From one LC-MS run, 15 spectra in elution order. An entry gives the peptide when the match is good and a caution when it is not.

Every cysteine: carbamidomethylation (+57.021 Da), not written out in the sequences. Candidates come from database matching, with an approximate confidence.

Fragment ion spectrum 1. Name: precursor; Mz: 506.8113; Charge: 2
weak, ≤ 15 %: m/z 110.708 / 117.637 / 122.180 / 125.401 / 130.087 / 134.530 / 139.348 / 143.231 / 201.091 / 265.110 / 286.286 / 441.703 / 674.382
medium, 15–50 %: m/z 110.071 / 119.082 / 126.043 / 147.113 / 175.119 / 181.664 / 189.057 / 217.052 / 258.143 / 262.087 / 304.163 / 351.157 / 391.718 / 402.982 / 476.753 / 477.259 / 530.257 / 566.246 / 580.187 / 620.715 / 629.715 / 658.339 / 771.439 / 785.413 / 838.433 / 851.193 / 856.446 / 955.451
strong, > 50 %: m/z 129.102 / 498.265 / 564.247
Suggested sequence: KLIKPEER
Est. probability: 90%
Also possible: none
PTMs: none
Matched intensity: 13%
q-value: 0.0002
Measured neutral mass: 1011.608 Da
Assigned peaks: 175.119 y1 | 304.163 y2 | 530.257 y4 | 658.339 y5 | 771.439 y6

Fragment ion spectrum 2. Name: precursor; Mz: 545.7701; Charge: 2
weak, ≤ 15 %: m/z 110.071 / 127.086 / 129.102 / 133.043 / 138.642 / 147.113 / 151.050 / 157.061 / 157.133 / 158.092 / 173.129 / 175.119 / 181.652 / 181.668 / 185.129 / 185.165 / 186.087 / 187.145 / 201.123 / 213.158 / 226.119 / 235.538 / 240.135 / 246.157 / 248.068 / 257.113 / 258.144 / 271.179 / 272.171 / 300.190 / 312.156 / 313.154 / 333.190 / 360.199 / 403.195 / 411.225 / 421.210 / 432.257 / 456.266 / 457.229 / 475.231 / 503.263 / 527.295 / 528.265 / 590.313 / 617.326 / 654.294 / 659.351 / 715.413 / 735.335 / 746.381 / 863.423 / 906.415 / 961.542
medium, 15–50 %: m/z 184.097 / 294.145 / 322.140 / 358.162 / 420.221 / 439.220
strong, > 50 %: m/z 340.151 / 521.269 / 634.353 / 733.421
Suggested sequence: LACSLADQGR
Est. probability: 90%
Also possible: none
PTMs: only the fixed ones
Matched intensity: 10%
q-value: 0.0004
Measured neutral mass: 1089.526 Da
Assigned peaks: 175.119 y1 | 360.199 y3 | 475.231 y4 | 659.351 y6 | 746.381 y7 | 906.415 y8 | 185.129 b2 | 158.092 y1-NH3 | 157.133 a2 | 133.043 imm C(cam)

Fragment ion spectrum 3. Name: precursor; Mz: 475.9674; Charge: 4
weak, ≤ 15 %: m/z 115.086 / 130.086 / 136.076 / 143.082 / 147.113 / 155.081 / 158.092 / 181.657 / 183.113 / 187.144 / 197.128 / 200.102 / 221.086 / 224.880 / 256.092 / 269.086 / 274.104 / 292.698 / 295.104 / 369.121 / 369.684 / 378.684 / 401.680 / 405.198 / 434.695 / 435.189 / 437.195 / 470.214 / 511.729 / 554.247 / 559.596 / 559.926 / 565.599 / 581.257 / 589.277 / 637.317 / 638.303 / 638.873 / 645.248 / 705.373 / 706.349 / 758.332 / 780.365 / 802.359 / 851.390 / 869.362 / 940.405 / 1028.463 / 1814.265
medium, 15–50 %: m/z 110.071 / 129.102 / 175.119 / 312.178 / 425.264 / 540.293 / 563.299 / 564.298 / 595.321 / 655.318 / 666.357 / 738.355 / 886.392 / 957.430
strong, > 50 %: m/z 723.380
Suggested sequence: AAQIREEDDAM(ox)DDLHR
Est. probability: 99%
Also possible: none
PTMs: oxidation on M11
Matched intensity: 31%
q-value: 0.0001
Measured neutral mass: 1899.840 Da
Assigned peaks: 175.119 y1 | 312.178 y2 | 425.264 y3 | 540.293 y4 | 655.318 y5 | 802.359 y6 | 401.680 y6(2+) | 437.195 y7(2+) | 143.082 b2 | 1028.463 b9 | 158.092 y1-NH3 | 738.355 y6-CH4SO | 369.684 y6-CH4SO(2+) | 405.198 y7-CH4SO(2+) | 115.086 a2 | 110.071 imm H

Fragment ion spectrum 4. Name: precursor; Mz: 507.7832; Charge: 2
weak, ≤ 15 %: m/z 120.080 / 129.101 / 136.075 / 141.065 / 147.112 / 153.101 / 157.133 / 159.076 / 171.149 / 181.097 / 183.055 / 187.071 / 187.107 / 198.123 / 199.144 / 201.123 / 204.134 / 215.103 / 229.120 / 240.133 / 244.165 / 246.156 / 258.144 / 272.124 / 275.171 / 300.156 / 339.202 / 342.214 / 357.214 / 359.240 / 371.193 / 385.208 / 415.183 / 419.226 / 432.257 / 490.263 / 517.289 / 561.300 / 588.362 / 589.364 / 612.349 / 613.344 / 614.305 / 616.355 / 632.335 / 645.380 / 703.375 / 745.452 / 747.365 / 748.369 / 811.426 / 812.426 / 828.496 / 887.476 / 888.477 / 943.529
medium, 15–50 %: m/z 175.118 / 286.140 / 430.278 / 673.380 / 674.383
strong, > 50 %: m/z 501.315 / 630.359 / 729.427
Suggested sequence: ADVVEAAIAR
Est. probability: 99%
Also possible: none
PTMs: none
Matched intensity: 64%
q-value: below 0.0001
Measured neutral mass: 1013.552 Da
Assigned peaks: 175.118 y1 | 246.156 y2 | 359.240 y3 | 430.278 y4 | 501.315 y5 | 630.359 y6 | 729.427 y7 | 828.496 y8 | 943.529 y9 | 187.071 b2 | 286.140 b3 | 385.208 b4 | 342.214 y3-NH3 | 612.349 y6-H2O | 159.076 a2 | 258.144 a3 | 357.214 a4 | 171.149 internal VV-CO | 187.107 internal DV-CO | 199.144 internal VV | 201.123 internal VE-CO | 215.103 internal DV | 229.120 internal VE | 272.124 internal EAA | 300.156 internal VEA | 371.193 internal VEAA
Likely co-fragmented peptide: RVGFGVGVDAAAGSAGK (3+), giving 147.112 y1 | 204.134 y2 | 275.171 y3 | 419.226 y5 | 490.263 y6 | 517.289 b5 | 561.300 y7 | 616.355 b6 | 632.335 y8 | 673.380 b7 | 747.365 y9 | 887.476 b9

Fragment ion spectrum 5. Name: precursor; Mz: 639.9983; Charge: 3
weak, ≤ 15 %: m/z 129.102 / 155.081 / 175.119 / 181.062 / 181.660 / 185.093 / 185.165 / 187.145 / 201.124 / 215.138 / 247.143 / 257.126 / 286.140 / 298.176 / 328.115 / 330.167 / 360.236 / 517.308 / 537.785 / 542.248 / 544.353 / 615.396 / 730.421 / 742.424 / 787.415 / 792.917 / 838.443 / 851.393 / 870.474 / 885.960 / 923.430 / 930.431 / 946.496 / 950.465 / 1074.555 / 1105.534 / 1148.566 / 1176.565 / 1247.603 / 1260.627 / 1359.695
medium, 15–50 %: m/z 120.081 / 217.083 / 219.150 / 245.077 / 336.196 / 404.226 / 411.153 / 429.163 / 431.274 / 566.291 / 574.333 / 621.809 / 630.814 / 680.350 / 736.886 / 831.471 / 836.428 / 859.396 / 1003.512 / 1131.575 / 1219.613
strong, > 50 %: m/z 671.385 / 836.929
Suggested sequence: FVSSDRDLGAGAAPGIAASR
Est. probability: 99%
Also possible: none
PTMs: none
Matched intensity: 45%
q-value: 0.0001
Measured neutral mass: 1916.973 Da
Assigned peaks: 175.119 y1 | 404.226 y4 | 517.308 y5 | 574.333 y6 | 671.385 y7 | 336.196 y7(2+) | 742.424 y8 | 870.474 y10 | 792.917 y17(2+) | 836.428 y18(2+) | 885.960 y19(2+) | 247.143 b2 | 1105.534 b11 | 1176.565 b12 | 1247.603 b13 | 219.150 a2 | 1148.566 a12 | 1219.613 a13 | 257.126 internal GAGA | 286.140 internal DLG | 120.081 imm F | 836.929 y18(2+) isotope

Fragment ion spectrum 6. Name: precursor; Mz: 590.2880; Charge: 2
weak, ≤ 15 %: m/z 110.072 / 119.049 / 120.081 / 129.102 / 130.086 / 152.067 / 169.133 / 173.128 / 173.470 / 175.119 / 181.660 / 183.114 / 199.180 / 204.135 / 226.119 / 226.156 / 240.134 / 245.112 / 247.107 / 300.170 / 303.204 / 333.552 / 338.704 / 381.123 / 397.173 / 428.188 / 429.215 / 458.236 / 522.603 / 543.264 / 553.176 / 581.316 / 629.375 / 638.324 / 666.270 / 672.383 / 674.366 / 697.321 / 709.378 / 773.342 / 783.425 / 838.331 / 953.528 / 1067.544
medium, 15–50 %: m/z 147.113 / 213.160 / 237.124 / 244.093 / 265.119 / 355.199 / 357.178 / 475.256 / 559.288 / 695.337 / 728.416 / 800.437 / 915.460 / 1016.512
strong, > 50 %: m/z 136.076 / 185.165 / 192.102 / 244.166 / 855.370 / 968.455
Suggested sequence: YTDQIWEPK
Est. probability: 99%
Also possible: none
PTMs: none
Matched intensity: 42%
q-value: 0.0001
Measured neutral mass: 1178.561 Da
Assigned peaks: 147.113 y1 | 244.166 y2 | 559.288 y4 | 672.383 y5 | 800.437 y6 | 915.460 y7 | 458.236 y7(2+) | 1016.512 y8 | 265.119 b2 | 129.102 y1-H2O | 130.086 y1-NH3 | 226.156 y2-H2O | 355.199 y3-H2O | 247.107 b2-H2O | 237.124 a2 | 357.178 internal DQI | 429.215 internal IWE | 136.076 imm Y
Likely co-fragmented peptide: VLICGYGDVGK (2+), giving 204.135 y2 | 213.160 b2 | 303.204 y3 | 475.256 y5 | 695.337 y7 | 855.370 y8 | 968.455 y9

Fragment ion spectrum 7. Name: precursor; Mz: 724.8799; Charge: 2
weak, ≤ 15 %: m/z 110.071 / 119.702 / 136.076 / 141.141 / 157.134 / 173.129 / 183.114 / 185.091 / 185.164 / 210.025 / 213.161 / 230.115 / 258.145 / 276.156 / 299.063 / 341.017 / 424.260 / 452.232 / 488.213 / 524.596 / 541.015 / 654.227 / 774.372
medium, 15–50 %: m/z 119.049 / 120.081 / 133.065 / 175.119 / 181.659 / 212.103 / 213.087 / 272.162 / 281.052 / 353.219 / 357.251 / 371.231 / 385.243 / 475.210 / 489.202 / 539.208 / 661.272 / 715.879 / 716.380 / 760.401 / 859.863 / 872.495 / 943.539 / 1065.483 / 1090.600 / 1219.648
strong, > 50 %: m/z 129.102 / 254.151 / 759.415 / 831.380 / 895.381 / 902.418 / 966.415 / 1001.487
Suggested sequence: QTEFALGGATGQLR
Est. probability: 90%
Also possible: none
PTMs: none
Matched intensity: 25%
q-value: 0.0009
Measured neutral mass: 1447.745 Da
Assigned peaks: 175.119 y1 | 759.415 y8 | 872.495 y9 | 943.539 y10 | 1090.600 y11 | 1219.648 y12 | 230.115 b2 | 212.103 b2-H2O | 213.087 b2-NH3 | 488.213 b4-H2O | 489.202 b4-NH3 | 715.879 precursor-H2O(2+) | 120.081 imm F | 716.380 precursor-H2O(2+) isotope
Likely co-fragmented peptide: LSAIVAGIADGCM(ox)R (2+), giving 272.162 b3 | 385.243 b4 | 539.208 y4 | 895.381 y8 | 966.415 y9 | 1065.483 y10

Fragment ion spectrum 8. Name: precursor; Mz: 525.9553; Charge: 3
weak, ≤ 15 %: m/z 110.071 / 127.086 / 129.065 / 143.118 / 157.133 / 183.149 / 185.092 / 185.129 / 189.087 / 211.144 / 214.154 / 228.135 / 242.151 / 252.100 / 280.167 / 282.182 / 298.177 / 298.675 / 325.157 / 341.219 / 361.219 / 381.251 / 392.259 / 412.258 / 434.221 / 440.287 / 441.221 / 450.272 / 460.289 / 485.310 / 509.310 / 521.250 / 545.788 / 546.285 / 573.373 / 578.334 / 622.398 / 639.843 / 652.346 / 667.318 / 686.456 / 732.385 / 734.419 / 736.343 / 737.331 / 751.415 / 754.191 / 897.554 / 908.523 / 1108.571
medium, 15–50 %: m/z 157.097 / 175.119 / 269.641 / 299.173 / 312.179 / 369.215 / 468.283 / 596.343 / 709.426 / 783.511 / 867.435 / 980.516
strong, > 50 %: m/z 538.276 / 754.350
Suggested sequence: SPIAVQIISEPEHR
Est. probability: 98%
Also possible: none
PTMs: none
Matched intensity: 79%
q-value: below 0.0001
Measured neutral mass: 1574.844 Da
Assigned peaks: 175.119 y1 | 312.179 y2 | 441.221 y3 | 538.276 y4 | 269.641 y4(2+) | 667.318 y5 | 754.350 y6 | 867.435 y7 | 434.221 y7(2+) | 980.516 y8 | 1108.571 y9 | 639.843 y11(2+) | 185.092 b2 | 298.177 b3 | 369.215 b4 | 468.283 b5 | 596.343 b6 | 709.426 b7 | 521.250 y4-NH3 | 325.157 y5-H2O(2+) | 736.343 y6-H2O | 545.788 y9-H2O(2+) | 546.285 y9-NH3(2+) | 280.167 b3-H2O | 450.272 b5-H2O | 578.334 b6-H2O | 157.097 a2 | 341.219 a4 | 440.287 a5 | 157.133 internal IA-CO | 183.149 internal PI-CO | 185.129 internal IA | 211.144 internal PI | 214.154 internal QI-CO | 228.135 internal VQ | 242.151 internal QI | 282.182 internal PIA | 299.173 internal AVQ | 381.251 internal PIAV | 412.258 internal IAVQ | 509.310 internal PIAVQ | 622.398 internal PIAVQI | 110.071 imm H

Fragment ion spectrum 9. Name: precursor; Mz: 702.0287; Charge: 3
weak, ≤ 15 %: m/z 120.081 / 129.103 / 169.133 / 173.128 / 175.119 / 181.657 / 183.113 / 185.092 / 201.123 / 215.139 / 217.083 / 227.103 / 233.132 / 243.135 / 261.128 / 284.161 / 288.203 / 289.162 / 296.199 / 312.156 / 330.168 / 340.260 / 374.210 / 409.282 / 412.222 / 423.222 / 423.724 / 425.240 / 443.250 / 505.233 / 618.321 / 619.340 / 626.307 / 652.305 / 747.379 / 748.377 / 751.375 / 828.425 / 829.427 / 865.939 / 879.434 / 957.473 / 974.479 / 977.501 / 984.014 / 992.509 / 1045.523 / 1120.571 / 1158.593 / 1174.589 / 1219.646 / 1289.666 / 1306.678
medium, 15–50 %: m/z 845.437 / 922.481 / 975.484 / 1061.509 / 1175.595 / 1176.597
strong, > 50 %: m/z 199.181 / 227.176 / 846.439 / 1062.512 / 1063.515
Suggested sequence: M(ox)LISQRPTLSEDVLTDNR
Est. probability: 80%
Also possible: M(ox)LISQRPTLSDEVLTDNR (prob. 5%)
Measured neutral mass: 2103.064 Da
Assigned peaks under the best match: 175.119 y1 | 289.162 y2 | 505.233 y4 | 618.321 y5 | 865.939 y15(2+) | 922.481 y16(2+) | 261.128 b2 | 374.210 b3 | 233.132 a2
Likely co-fragmented peptide: LLISEPETTELR (2+), giving 227.176 b2 | 288.203 y2 | 340.260 b3 | 619.340 y5 | 845.437 y7 | 974.479 y8 | 1061.509 y9 | 1174.589 y10

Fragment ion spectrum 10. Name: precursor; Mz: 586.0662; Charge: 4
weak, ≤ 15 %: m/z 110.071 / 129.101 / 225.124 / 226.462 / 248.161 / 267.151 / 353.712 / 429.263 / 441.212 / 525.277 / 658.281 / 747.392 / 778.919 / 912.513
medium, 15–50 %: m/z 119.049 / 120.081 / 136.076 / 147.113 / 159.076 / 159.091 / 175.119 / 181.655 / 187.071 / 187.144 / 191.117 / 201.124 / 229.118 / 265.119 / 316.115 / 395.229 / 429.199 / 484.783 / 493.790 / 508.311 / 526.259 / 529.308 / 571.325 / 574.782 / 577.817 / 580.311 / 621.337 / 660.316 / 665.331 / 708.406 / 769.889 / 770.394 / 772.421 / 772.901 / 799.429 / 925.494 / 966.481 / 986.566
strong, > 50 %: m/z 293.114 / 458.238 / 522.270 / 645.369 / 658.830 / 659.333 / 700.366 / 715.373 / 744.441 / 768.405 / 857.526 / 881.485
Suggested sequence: YSQHPRPGGAPPALIVELPGER
Est. probability: 90%
Also possible: none
PTMs: none
Matched intensity: 30%
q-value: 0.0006
Measured neutral mass: 2340.236 Da
Assigned peaks: 175.119 y1 | 458.238 y4 | 571.325 y5 | 700.366 y6 | 799.429 y7 | 912.513 y8 | 526.259 b10(2+) | 574.782 b11(2+) | 658.830 b13(2+) | 715.373 b14(2+) | 441.212 y4-NH3 | 110.071 imm H | 136.076 imm Y | 659.333 b13(2+) isotope

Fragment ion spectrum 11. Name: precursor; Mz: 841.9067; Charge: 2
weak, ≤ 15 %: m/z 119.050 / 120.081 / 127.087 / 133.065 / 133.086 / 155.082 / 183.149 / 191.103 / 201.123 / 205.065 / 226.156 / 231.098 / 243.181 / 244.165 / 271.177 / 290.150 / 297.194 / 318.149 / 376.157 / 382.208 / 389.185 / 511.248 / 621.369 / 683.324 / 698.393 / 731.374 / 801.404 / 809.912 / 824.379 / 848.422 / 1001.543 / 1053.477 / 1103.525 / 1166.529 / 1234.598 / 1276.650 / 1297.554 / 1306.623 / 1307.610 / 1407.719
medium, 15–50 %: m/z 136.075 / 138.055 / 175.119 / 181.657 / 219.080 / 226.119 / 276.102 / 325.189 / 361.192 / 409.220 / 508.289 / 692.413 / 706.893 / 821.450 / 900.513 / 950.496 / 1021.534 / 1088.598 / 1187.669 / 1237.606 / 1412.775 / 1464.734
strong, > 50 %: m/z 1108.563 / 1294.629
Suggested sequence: AM(ox)GLGESAEEAIVAYR
Est. probability: 99%
Also possible: none
PTMs: oxidation on M2
Matched intensity: 59%
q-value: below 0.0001
Measured neutral mass: 1681.799 Da
Assigned peaks: 175.119 y1 | 409.220 y3 | 508.289 y4 | 621.369 y5 | 692.413 y6 | 821.450 y7 | 950.496 y8 | 1021.534 y9 | 1108.563 y10 | 1237.606 y11 | 1294.629 y12 | 1407.719 y13 | 1464.734 y14 | 219.080 b2 | 276.102 b3 | 389.185 b4 | 155.082 b2-CH4SO | 325.189 b4-CH4SO | 382.208 b5-CH4SO | 511.248 b6-CH4SO | 361.192 a4 | 809.912 precursor-CH4SO(2+) | 205.065 internal M(ox)G | 318.149 internal M(ox)GL | 136.075 imm Y

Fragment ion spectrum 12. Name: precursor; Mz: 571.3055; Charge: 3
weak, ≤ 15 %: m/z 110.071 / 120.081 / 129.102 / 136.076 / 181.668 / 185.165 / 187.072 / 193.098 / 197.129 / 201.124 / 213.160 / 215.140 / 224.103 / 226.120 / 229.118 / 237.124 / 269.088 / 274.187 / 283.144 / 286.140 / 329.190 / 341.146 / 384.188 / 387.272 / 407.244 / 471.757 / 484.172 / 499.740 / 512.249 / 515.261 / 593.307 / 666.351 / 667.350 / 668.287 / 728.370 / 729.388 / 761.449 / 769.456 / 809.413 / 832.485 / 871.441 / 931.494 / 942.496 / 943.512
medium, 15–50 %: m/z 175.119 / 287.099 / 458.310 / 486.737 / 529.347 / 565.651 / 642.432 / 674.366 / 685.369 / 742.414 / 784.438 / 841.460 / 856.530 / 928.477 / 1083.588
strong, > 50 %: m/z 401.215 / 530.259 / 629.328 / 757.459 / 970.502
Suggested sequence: TYLHGIVGEIVEPER
Est. probability: 98%
Also possible: none
PTMs: none
Matched intensity: 55%
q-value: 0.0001
Measured neutral mass: 1710.895 Da
Assigned peaks: 175.119 y1 | 401.215 y3 | 530.259 y4 | 629.328 y5 | 742.414 y6 | 928.477 y8 | 515.261 b4 | 685.369 b6 | 784.438 b7 | 841.460 b8 | 970.502 b9 | 1083.588 b10 | 384.188 y3-NH3 | 512.249 y4-H2O | 237.124 a2 | 185.165 internal IV-CO | 187.072 internal GE | 201.124 internal VE-CO | 213.160 internal IV | 229.118 internal VE | 286.140 internal VGE | 407.244 internal HGIV | 110.071 imm H | 136.076 imm Y

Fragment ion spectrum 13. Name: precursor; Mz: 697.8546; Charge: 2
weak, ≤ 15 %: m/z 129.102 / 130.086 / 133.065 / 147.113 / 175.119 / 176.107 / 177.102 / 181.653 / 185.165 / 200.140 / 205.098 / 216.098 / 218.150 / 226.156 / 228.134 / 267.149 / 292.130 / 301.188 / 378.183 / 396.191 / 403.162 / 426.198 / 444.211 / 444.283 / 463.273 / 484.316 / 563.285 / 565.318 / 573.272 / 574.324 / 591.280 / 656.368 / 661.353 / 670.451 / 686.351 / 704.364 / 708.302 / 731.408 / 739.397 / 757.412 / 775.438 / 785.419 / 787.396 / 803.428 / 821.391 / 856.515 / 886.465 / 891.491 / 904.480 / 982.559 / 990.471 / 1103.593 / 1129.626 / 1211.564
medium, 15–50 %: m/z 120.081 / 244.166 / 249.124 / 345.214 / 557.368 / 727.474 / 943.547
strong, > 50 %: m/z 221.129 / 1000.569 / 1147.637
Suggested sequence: NLEM(ox)FAENVIAK
Est. probability: 90%
Also possible: none
PTMs: oxidation on M4
Matched intensity: 9%
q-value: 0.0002
Measured neutral mass: 1393.695 Da
Assigned peaks: 147.113 y1 | 218.150 y2 | 891.491 y8 | 228.134 b2 | 129.102 y1-H2O | 130.086 y1-NH3 | 656.368 y6-NH3 | 200.140 a2 | 120.081 imm F
Likely co-fragmented peptide: TFFGSEGILVTPK (2+), giving 244.166 y2 | 249.124 b2 | 345.214 y3 | 396.191 b3 | 444.283 y4 | 557.368 y5 | 670.451 y6 | 727.474 y7 | 856.515 y8 | 943.547 y9 | 1000.569 y10 | 1147.637 y11

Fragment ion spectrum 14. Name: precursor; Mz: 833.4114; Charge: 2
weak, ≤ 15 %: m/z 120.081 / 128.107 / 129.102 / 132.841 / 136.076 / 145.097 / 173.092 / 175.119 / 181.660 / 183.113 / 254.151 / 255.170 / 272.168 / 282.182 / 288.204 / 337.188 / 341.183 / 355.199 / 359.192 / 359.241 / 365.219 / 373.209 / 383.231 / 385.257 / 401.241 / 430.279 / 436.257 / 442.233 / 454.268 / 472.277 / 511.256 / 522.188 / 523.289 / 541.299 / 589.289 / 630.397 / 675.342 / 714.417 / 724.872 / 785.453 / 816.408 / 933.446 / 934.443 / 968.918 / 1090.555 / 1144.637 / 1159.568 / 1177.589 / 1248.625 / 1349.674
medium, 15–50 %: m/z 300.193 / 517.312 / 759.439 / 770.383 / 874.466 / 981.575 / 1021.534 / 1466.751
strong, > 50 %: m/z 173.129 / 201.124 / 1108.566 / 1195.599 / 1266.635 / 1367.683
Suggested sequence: DDSGFYPVATLDIPR
Est. probability: 90%
Also possible: none
PTMs: none
Matched intensity: 7%
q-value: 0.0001
Measured neutral mass: 1664.808 Da
Assigned peaks: 175.119 y1 | 385.257 y3 | 714.417 y6 | 785.453 y7 | 981.575 y9 | 1144.637 y10 | 522.188 b5 | 120.081 imm F | 136.076 imm Y
Likely co-fragmented peptide: TVVTASSFDELSAALR (2+), giving 201.124 b2 | 288.204 y2 | 300.193 b3 | 359.241 y3 | 401.241 b4 | 430.279 y4 | 472.277 b5 | 517.312 y5 | 630.397 y6 | 759.439 y7 | 874.466 y8 | 1021.534 y9 | 1108.566 y10 | 1195.599 y11 | 1266.635 y12 | 1367.683 y13 | 1466.751 y14

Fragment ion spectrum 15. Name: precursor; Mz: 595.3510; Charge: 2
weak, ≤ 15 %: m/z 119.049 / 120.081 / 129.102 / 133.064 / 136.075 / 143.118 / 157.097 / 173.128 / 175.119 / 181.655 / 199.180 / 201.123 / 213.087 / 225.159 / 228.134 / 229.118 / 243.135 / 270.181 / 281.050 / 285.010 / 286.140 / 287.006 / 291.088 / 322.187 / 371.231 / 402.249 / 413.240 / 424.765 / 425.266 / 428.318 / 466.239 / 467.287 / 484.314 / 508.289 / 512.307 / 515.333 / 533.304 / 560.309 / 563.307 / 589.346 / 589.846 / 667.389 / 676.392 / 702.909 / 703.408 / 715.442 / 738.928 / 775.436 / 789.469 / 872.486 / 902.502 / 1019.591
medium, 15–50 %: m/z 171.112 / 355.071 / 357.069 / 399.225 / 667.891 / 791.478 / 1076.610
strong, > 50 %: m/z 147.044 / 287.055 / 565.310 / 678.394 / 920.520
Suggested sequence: IGVELLGSVFR
Est. probability: 99%
Also possible: none
PTMs: none
Matched intensity: 51%
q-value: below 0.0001
Measured neutral mass: 1188.687 Da
Assigned peaks: 175.119 y1 | 322.187 y2 | 508.289 y4 | 565.310 y5 | 678.394 y6 | 791.478 y7 | 920.520 y8 | 1019.591 y9 | 1076.610 y10 | 171.112 b2 | 270.181 b3 | 399.225 b4 | 512.307 b5 | 902.502 y8-H2O | 143.118 a2 | 371.231 a4 | 484.314 a5 | 129.102 internal GV-CO | 157.097 internal GV | 201.123 internal VE-CO | 229.118 internal VE | 243.135 internal EL | 286.140 internal GVE | 413.240 internal ELLG | 120.081 imm F

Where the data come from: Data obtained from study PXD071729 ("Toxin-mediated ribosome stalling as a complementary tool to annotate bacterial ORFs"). Species: Mycobacterium tuberculosis H37Rv. Digestion enzyme: trypsin. Note that the instrument was Orbitrap Eclipse.